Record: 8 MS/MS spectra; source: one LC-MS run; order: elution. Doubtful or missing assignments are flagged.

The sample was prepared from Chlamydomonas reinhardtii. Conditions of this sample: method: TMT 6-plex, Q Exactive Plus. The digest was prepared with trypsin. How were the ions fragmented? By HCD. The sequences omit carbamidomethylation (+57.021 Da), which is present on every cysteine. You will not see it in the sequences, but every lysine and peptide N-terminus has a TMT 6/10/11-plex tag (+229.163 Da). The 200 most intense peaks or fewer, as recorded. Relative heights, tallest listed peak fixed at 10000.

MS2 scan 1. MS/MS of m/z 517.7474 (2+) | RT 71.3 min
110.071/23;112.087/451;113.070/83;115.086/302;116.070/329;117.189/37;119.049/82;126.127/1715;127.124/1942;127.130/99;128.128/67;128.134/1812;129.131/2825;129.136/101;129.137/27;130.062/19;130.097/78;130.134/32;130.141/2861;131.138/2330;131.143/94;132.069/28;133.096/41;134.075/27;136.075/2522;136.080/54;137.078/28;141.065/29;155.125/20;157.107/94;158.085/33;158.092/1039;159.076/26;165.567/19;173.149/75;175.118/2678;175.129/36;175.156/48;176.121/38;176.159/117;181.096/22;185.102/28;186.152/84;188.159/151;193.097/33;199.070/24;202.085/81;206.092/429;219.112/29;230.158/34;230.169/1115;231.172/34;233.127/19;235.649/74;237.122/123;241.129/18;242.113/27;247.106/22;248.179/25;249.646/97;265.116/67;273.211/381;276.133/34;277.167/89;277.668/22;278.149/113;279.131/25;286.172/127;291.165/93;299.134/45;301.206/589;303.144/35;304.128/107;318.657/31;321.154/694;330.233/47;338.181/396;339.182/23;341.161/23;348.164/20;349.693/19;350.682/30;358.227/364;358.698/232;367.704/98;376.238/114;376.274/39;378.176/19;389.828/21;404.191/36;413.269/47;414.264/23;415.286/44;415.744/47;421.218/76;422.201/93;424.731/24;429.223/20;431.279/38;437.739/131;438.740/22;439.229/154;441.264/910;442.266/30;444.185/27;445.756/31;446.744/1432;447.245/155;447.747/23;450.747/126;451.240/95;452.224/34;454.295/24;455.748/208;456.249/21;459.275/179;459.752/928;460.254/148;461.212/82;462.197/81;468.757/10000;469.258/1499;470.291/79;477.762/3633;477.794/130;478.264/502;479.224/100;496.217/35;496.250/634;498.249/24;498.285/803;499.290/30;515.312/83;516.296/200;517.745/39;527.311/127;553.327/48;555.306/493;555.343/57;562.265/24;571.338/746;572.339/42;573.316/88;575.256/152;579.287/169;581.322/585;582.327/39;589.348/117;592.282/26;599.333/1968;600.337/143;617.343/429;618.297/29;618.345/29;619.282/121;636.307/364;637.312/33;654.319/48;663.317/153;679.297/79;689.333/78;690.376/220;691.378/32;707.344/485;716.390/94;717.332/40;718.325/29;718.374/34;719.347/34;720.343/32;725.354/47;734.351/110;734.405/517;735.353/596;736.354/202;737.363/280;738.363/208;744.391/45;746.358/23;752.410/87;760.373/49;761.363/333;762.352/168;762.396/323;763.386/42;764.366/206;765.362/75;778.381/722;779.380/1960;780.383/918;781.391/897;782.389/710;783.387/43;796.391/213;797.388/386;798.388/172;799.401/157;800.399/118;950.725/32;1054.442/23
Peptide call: AGT(+79.97)GTYR (prob. 0.99)
Mass error: +0.6 ppm | Bond coverage: 6 of 6 | Protein match: Uncharacterized protein (CHLRE_17g724400v5, A8J6L0) | Residues the ladder does not order: none
Matched peaks: 112.087 imm R-17, 126.127 tag reporter, 127.124 tag reporter, 127.130 tag reporter, 128.128 tag reporter, 128.134 tag reporter, 129.131 tag reporter, 129.136 tag reporter, 129.137 tag reporter, 130.134 tag reporter, 130.141 tag reporter, 131.138 tag reporter, 131.143 tag reporter, 136.075 imm Y, 137.078 imm Y 13C, 141.065 int. GT-18, 157.107 y1-18, 158.092 y1-17, 159.076 int. GT, 175.118 y1, 176.121 y1 13C, 230.169 cleaved tag, 231.172 cleaved tag 13C, 237.122 int. TY-28, 247.106 int. TY-18, 265.116 int. TY, 273.211 a1, 301.206 b1, 318.657 y6-98^2, 321.154 y2-17, 330.233 a2, 338.181 y2, 339.182 y2 13C, 358.227 b2, 421.218 y3-18, 422.201 y3-17, 439.229 y3, 441.264 b3-98, 442.266 b3-98 13C, 468.757 precursor-98^2, 469.258 precursor-98^2 13C, 479.224 y4-17, 496.250 y4, 498.285 b4-98, 499.290 b4-98 13C, 517.745 precursor^2, 579.287 y5-98, 599.333 b5-98, 600.337 b5-98 13C, 636.307 y6-98, 637.312 y6-98 13C, 679.297 b5-18, 762.396 b6-98

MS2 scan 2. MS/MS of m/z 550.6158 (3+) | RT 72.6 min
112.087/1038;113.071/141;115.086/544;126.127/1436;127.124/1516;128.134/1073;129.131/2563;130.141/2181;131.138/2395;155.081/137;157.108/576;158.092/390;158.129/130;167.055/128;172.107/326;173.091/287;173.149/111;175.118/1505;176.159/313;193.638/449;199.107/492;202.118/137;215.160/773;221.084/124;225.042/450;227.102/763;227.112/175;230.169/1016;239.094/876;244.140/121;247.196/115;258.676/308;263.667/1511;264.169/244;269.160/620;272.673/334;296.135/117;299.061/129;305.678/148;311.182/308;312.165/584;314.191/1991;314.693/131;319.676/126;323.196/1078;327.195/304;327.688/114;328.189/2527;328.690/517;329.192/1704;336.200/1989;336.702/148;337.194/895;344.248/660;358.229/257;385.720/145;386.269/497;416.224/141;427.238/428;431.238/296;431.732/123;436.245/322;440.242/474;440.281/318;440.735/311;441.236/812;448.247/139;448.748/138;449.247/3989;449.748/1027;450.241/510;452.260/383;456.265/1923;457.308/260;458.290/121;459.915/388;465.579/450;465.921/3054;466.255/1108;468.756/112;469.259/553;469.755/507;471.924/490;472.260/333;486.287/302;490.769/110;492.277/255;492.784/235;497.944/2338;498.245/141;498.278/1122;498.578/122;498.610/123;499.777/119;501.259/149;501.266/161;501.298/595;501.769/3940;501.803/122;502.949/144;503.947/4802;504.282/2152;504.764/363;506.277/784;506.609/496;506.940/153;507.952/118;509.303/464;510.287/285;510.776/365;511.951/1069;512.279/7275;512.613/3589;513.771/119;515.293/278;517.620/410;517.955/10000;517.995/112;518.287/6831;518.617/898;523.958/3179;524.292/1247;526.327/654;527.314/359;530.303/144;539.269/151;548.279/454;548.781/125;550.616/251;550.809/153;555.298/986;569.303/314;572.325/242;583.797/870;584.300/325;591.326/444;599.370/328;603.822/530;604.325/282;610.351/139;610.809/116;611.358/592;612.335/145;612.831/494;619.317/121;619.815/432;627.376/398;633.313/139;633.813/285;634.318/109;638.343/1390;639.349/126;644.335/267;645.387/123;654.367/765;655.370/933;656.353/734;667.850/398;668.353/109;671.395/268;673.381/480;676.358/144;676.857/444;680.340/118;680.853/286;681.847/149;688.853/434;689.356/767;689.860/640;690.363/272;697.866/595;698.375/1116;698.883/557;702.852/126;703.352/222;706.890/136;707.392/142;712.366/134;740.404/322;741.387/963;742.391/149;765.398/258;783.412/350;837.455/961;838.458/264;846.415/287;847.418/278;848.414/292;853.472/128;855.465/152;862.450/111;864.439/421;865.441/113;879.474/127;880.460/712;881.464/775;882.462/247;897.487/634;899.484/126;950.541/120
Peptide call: RAS(+79.97)EPEVSRPGR (prob. 0.99)
Mass error: +0.4 ppm | Bond coverage: 7 of 11 | Protein match: Uncharacterized protein (CHLRE_01g004200v5, A0A2K3E4Z5) | Residues the ladder does not order: P5-E6, S8-G11
Matched peaks: 112.087 imm R-17, 126.127 tag reporter, 127.124 tag reporter, 128.134 tag reporter, 129.131 tag reporter, 130.141 tag reporter, 131.138 tag reporter, 157.108 y1-18, 158.092 y1-17, 175.118 y1, 193.638 b1^2, 230.169 cleaved tag, 263.667 b3-98^2, 264.169 b3-98^2 13C, 311.182 y3-18, 312.165 y3-17, 327.195 y6-18^2, 327.688 y6-17^2, 328.189 b4-98^2, 328.690 b4-98^2 13C, 336.200 y6^2, 336.702 y6^2 13C, 386.269 b1, 440.242 y8-18^2, 440.281 b2-17, 440.735 y8-17^2, 441.236 b6-98^2, 449.247 y8^2, 449.748 y8^2 13C, 457.308 b2, 490.769 b7-98^2, 504.764 y9-18^2, 513.771 y9^2, 517.955 precursor-98^3, 518.287 precursor-98^3 13C, 526.327 b3-98, 548.279 y10-98^2, 548.781 y10-98^2 13C, 550.616 precursor^3, 555.298 y5-17, 569.303 int. PEVSR, 572.325 y5, 583.797 y11-98^2, 584.300 y11-98^2 13C, 612.335 b9-98^2, 654.367 y6-17, 655.370 b4-98, 671.395 y6, 783.412 y7-17, 879.474 y8-18, 880.460 y8-17, 881.464 b6-98, 882.462 b6-98 13C, 897.487 y8

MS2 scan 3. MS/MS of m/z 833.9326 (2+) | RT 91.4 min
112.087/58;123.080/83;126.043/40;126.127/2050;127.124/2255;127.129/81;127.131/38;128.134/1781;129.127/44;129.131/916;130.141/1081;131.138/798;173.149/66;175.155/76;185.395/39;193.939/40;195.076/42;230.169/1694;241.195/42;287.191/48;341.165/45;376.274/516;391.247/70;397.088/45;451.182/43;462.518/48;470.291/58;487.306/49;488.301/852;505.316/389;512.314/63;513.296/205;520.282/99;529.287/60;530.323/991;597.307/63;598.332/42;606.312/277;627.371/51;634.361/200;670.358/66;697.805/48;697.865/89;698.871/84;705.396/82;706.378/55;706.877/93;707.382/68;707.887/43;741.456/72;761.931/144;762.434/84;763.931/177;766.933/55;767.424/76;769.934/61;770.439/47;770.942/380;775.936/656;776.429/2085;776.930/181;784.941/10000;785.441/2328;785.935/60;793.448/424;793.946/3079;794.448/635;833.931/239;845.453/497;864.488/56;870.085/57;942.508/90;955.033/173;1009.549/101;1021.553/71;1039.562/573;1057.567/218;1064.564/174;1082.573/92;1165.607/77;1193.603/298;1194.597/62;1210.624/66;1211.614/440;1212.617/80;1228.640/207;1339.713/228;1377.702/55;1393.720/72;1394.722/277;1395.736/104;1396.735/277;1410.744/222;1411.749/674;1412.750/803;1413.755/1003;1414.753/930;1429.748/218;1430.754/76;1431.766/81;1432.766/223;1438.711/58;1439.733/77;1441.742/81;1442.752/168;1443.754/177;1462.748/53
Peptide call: GSRPPS(+79.97)AAEEK (prob. 0.99)
Mass error: +0.8 ppm | Bond coverage: 8 of 10 | Protein match: Uncharacterized protein (CHLRE_03g161550v5, A8IFZ1) | Residues the ladder does not order: S2-R3, P5-S6
Matched peaks: 112.087 imm R-17, 126.127 tag reporter, 127.124 tag reporter, 127.129 tag reporter, 127.131 tag reporter, 128.134 tag reporter, 129.127 tag reporter, 129.131 tag reporter, 130.141 tag reporter, 131.138 tag reporter, 230.169 cleaved tag, 287.191 b1, 376.274 y1, 487.306 y2-18, 505.316 y2, 512.314 b3-18, 513.296 b3-17, 520.282 y8-98^2, 530.323 b3, 597.307 b10-98^2, 598.332 y9-98^2, 627.371 b4, 634.361 y3, 705.396 y4, 776.429 y5, 784.941 precursor-98^2, 785.441 precursor-98^2 13C, 793.448 b6-98, 833.931 precursor^2, 845.453 y6-98, 864.488 b7-98, 942.508 y7-98, 1039.562 y8-98, 1064.564 b9-98, 1193.603 b10-98, 1194.597 b10-98 13C

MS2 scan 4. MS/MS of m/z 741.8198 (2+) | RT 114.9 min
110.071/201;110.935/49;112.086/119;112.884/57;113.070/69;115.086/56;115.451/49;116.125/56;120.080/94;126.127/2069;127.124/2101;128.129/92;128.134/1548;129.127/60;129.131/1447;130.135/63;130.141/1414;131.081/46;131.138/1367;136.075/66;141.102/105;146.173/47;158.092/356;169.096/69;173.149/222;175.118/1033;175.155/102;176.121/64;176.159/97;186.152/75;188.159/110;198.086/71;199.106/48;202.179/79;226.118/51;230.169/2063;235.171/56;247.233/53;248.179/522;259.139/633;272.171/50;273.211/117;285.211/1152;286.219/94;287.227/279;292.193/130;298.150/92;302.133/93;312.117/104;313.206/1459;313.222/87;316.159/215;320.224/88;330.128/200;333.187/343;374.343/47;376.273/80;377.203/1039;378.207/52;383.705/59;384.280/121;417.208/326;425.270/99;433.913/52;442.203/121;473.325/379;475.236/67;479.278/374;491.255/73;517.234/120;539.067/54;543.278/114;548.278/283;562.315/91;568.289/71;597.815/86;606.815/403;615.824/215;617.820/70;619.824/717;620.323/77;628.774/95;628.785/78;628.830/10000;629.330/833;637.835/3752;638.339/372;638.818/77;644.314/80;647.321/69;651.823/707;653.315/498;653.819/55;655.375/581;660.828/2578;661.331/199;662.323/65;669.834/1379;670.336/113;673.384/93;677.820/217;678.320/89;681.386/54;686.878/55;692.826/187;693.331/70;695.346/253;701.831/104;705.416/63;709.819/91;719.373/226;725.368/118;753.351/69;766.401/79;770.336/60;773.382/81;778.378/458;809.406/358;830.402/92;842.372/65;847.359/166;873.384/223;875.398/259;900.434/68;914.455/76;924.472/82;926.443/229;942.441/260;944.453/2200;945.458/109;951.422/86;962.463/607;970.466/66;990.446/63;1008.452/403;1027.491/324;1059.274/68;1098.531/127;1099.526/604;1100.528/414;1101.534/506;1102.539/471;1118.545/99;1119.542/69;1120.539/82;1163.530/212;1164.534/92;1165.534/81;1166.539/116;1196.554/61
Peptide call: M(+15.99)PS(+79.97)M(+15.99)FGGTGTR (prob. 0.90)
Mass error: +0.2 ppm | Bond coverage: 7 of 10 | Protein match: Uncharacterized protein (CHLRE_14g630200v5, A0A2K3CYM6) | Residues the ladder does not order: P2-S3, G7-T8, G9-T10
Matched peaks: 112.086 imm R-17, 120.080 imm F, 126.127 tag reporter, 127.124 tag reporter, 128.129 tag reporter, 128.134 tag reporter, 129.127 tag reporter, 129.131 tag reporter, 130.135 tag reporter, 130.141 tag reporter, 131.138 tag reporter, 158.092 y1-17, 175.118 y1, 176.121 y1 13C, 230.169 cleaved tag, 259.139 y2-17, 316.159 y3-17, 333.187 y3, 377.203 b1, 378.207 b1 13C, 417.208 y4-17, 491.255 y5, 543.278 b3-98, 548.278 y6, 692.826 precursor-98^2, 693.331 precursor-98^2 13C, 695.346 y7, 709.819 precursor-64^2, 778.378 y8-64, 842.372 y8, 951.422 b7-98, 1008.452 y10-98

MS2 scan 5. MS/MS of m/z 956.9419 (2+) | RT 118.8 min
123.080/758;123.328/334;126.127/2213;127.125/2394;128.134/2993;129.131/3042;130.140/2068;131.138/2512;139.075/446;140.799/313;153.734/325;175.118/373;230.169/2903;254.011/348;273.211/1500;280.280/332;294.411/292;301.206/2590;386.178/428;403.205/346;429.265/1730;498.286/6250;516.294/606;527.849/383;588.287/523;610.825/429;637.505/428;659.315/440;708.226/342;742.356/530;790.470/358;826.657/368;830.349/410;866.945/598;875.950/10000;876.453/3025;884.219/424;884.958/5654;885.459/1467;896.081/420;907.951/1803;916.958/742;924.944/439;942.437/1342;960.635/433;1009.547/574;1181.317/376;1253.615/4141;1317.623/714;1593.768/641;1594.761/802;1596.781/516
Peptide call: AQS(+79.97)PLTAEM(+15.99)AGAGGGGGR (prob. 0.90)
Mass error: -1.1 ppm | Bond coverage: 7 of 17 | Protein match: EF-hand domain-containing protein (CHLRE_17g718900v5, A0A2K3CQ62) | Residues the ladder does not order: P4-M9, G11-G13
Matched peaks: 126.127 tag reporter, 127.125 tag reporter, 128.134 tag reporter, 129.131 tag reporter, 130.140 tag reporter, 131.138 tag reporter, 175.118 y1, 230.169 cleaved tag, 273.211 a1, 301.206 b1, 386.178 y5-17, 403.205 y5, 429.265 b2, 498.286 b3-98, 588.287 y8, 659.315 y9, 742.356 y10-64, 907.951 precursor-98^2, 924.944 precursor-64^2, 942.437 y12-64, 1009.547 b8-98, 1253.615 y15-64, 1317.623 y15

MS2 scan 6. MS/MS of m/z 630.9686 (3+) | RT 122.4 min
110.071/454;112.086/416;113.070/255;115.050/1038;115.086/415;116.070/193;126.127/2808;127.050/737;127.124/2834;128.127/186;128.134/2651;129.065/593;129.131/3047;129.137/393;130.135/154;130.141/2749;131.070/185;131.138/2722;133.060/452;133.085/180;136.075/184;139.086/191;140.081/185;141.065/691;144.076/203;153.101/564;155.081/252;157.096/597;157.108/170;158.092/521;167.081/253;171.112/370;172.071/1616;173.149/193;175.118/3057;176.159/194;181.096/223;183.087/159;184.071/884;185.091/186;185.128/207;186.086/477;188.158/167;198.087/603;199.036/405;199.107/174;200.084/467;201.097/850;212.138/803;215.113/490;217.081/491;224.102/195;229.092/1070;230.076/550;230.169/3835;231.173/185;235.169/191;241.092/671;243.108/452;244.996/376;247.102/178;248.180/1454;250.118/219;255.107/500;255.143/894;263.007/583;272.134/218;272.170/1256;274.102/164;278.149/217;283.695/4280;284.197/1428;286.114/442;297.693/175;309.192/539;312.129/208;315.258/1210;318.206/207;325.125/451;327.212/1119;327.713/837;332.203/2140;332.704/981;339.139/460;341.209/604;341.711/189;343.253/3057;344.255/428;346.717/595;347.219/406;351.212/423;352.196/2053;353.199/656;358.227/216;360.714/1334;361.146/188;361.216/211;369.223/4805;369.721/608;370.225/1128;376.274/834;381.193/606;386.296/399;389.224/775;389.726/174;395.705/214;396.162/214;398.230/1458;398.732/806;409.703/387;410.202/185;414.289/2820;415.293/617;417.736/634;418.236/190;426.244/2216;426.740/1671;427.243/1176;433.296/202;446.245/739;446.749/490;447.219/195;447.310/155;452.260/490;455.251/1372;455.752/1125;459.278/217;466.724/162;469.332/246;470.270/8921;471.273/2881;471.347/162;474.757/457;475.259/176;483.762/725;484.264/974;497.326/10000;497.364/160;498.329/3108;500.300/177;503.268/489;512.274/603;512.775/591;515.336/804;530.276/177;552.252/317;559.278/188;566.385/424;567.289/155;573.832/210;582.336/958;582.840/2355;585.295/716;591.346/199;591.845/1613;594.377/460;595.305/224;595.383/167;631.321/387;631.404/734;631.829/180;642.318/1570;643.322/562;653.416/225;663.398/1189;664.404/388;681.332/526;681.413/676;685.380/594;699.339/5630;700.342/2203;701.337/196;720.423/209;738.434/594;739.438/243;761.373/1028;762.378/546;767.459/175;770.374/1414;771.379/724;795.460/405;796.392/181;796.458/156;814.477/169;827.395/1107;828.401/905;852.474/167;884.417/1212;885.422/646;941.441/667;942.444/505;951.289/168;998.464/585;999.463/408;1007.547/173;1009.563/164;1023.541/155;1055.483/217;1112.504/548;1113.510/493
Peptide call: LAT(+79.97)PSGGGGGGAGGDTPPR (prob. 0.75); else LATPS(+79.97)GGGGGGAGGDTPPR (prob. 0.20)
Localization is not certain.
Protein match: Dynein regulatory complex subunit 7 (CHLRE_14g612700v5, A0A2K3CXC4)
Matched peaks, taking the likeliest candidate: 112.086 imm R-17, 115.050 int. GG, 126.127 tag reporter, 127.124 tag reporter, 128.127 tag reporter, 128.134 tag reporter, 129.065 int. GA, 129.131 tag reporter, 129.137 tag reporter, 130.135 tag reporter, 130.141 tag reporter, 131.138 tag reporter, 157.096 int. PS-28, 157.108 y1-18, 158.092 y1-17, 167.081 int. PS-18, 171.112 int. TP-28, 172.071 int. GGG, 175.118 y1, 181.096 int. TP-18, 185.091 int. PS, 186.086 int. GGA, 199.107 int. TP, 217.081 int. DT, 229.092 int. GGGG, 230.076 int. GGD, 230.169 cleaved tag, 231.173 cleaved tag 13C, 243.108 int. GGGA, 255.143 y2-17, 272.170 y2, 274.102 int. GDT, 315.258 a1, 343.253 b1, 344.255 b1 13C, 351.212 y3-18, 352.196 y3-17, 353.199 y3-17 13C, 369.223 y3, 370.225 y3 13C, 386.296 a2, 414.289 b2, 415.293 b2 13C, 452.260 y4-18, 470.270 y4, 471.273 y4 13C, 497.326 b3-98, 498.329 b3-98 13C, 567.289 y5-18, 585.295 y5, 594.377 b4-98, 595.305 b3, 595.383 b4-98 13C, 642.318 y6, 643.322 y6 13C, 681.332 y7-18, 681.413 b5-98, 699.339 y7, 700.342 y7 13C, 738.434 b6-98, 739.438 b6-98 13C, 761.373 b5-18, 762.378 b5-18 13C, 770.374 y8, 771.379 y8 13C, 795.460 b7-98, 796.458 b7-98 13C, 827.395 y9, 828.401 y9 13C, 852.474 b8-98, 884.417 y10, 885.422 y10 13C, 941.441 y11, 942.444 y11 13C, 998.464 y12, 999.463 y12 13C, 1023.541 b11-98, 1055.483 y13, 1112.504 y14, 1113.510 y14 13C

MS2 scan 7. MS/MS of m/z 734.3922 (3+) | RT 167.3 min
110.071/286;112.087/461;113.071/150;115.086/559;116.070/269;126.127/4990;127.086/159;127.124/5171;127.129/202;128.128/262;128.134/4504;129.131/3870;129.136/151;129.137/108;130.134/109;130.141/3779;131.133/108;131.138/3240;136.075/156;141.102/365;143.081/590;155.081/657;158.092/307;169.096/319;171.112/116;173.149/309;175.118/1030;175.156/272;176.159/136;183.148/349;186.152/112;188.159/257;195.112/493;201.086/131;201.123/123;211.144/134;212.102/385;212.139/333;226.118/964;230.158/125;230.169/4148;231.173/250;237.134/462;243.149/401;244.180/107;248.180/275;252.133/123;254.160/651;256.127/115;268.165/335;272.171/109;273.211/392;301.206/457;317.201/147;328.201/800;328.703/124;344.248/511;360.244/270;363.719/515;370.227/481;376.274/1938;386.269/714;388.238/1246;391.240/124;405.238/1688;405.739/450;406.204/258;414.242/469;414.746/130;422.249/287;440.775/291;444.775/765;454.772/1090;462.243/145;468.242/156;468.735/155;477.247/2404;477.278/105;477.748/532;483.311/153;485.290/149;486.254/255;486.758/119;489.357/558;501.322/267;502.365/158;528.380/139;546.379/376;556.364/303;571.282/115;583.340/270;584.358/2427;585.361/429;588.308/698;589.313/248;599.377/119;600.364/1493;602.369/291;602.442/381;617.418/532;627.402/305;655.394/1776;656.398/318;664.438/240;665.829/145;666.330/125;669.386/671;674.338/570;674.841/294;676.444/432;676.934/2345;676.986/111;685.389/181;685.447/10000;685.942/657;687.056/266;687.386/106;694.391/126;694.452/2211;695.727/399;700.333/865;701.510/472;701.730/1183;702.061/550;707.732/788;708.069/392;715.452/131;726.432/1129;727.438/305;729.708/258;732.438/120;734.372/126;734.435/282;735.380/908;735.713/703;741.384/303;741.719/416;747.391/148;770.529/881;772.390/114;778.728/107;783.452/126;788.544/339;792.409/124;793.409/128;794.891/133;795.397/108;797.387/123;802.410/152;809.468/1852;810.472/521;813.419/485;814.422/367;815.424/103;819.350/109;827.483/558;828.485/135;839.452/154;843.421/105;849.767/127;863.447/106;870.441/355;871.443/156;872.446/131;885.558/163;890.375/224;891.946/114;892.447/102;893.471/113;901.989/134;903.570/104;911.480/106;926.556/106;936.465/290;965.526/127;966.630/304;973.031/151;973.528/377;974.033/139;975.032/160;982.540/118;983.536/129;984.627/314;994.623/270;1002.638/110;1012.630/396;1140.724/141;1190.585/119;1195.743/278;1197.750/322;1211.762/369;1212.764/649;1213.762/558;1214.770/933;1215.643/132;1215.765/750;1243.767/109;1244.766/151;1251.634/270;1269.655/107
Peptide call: ASITLAGTS(+79.97)SDRDAGIK (prob. 0.30); else ASITLAGTSS(+79.97)DRDAGIK (prob. 0.25); else ASITLAGT(+79.97)SSDRDAGIK (prob. 0.25); else ASIT(+79.97)LAGTSSDRDAGIK (prob. 0.15)
Localization is not certain.
Matched peaks, taking the likeliest candidate: 112.087 imm R-17, 126.127 tag reporter, 127.124 tag reporter, 127.129 tag reporter, 128.128 tag reporter, 128.134 tag reporter, 129.131 tag reporter, 129.136 tag reporter, 129.137 tag reporter, 130.134 tag reporter, 130.141 tag reporter, 131.133 tag reporter, 131.138 tag reporter, 230.169 cleaved tag, 231.173 cleaved tag 13C, 273.211 a1, 301.206 b1, 360.244 a2, 370.227 b2-18, 376.274 y1, 388.238 b2, 444.775 y6^2, 483.311 b3-18, 489.357 y2, 501.322 b3, 546.379 y3, 584.358 b4-18, 585.361 b4-18 13C, 602.369 b4, 617.418 y4, 701.730 precursor-98^3, 702.061 precursor-98^3 13C, 715.452 b5, 732.438 y5, 901.989 y16-98^2, 926.556 b8-18, 1215.643 b11-98

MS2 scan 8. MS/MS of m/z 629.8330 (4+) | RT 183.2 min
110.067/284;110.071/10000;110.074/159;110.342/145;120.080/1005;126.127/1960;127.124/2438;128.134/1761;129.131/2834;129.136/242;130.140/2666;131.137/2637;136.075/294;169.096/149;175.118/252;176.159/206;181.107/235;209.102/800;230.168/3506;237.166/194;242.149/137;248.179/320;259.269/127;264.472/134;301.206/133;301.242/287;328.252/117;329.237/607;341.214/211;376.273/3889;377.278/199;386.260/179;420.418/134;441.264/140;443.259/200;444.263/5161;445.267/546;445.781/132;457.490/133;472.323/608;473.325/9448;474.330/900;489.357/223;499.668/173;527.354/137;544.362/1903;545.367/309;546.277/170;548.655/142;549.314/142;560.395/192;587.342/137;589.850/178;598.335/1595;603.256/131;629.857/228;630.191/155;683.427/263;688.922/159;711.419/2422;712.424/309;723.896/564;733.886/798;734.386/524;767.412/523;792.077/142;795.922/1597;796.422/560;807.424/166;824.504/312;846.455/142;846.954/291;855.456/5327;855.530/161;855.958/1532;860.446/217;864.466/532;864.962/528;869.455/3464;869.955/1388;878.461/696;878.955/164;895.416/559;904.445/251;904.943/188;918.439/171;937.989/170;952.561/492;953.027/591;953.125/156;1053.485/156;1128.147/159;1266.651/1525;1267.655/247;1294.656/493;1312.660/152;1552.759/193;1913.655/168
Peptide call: VDPGLLQPDRGS(+79.97)SGFHAPK (prob. 0.85); else VDPGLLQPDRGSS(+79.97)GFHAPK (prob. 0.15)
Localization is not certain.
Mass error: +1.5 ppm | Bond coverage: 11 of 18 | Protein match: Uncharacterized protein (CHLRE_05g234640v5, A0A2K3DSM6) | Residues the ladder does not order: P3-G4, P8-S13, G14-F15
Matched peaks, taking the likeliest candidate: 110.071 imm H, 120.080 imm F, 126.127 tag reporter, 127.124 tag reporter, 128.134 tag reporter, 129.131 tag reporter, 129.136 tag reporter, 130.140 tag reporter, 131.137 tag reporter, 169.096 int. AP, 181.107 int. HA-28, 209.102 int. HA, 230.168 cleaved tag, 237.166 y2^2, 242.149 int. LQ, 301.242 a1, 329.237 b1, 341.214 y4^2, 376.273 y1, 377.278 y1 13C, 443.259 y6^2, 444.263 b2, 445.267 b2 13C, 473.325 y2, 474.330 y2 13C, 544.362 y3, 545.367 y3 13C, 598.335 b4, 683.427 a5, 711.419 b5, 712.424 b5 13C, 723.896 b12-98^2, 733.886 y12-98^2, 734.386 y12-98^2 13C, 767.412 b13-98^2, 795.922 b14-98^2, 796.422 b14-98^2 13C, 824.504 b6, 869.455 b15-98^2, 869.955 b15-98^2 13C, 918.439 b15^2, 937.989 b16-98^2, 952.561 b7